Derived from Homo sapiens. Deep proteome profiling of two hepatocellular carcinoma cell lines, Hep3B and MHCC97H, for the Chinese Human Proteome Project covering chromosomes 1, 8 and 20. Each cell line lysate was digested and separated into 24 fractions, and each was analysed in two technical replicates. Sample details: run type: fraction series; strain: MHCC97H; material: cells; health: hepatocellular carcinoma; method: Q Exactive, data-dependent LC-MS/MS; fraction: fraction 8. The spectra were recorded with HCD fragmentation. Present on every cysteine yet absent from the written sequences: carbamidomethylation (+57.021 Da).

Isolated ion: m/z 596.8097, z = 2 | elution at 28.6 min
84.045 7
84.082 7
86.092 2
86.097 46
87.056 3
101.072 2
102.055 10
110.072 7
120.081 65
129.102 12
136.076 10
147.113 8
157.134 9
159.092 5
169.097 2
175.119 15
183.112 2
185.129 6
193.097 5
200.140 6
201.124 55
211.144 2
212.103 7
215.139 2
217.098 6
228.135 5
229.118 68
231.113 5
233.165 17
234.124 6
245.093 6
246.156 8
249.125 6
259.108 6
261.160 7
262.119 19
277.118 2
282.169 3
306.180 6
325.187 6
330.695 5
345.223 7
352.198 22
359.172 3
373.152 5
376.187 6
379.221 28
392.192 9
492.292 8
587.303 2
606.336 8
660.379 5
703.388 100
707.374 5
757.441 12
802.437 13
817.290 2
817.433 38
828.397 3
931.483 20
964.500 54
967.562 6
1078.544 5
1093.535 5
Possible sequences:
1. VEFNPNFVAR	99%
Mods: none
Precursor error: +1.0 ppm
Share of listed intensity explained: 63%
Species: Homo sapiens
Measured neutral mass: 1191.605 Da
Explained peaks:
y1 175.119
y2 246.156
y3 345.223
y4 492.292
y5 606.336
y6 703.388
y6++ 352.198
y7 817.433
y8 964.500
y9 1093.535
b2 229.118
b3 376.187
a2 201.124
internal NP 212.103
internal FN-CO 234.124
internal EF-CO 249.125
internal EF-H2O 259.108
internal FN 262.119
internal EF 277.118
internal FNP 359.172
Imm-E-H2O 84.045
Imm-N 87.056
Imm-E 102.055
Imm-F 120.081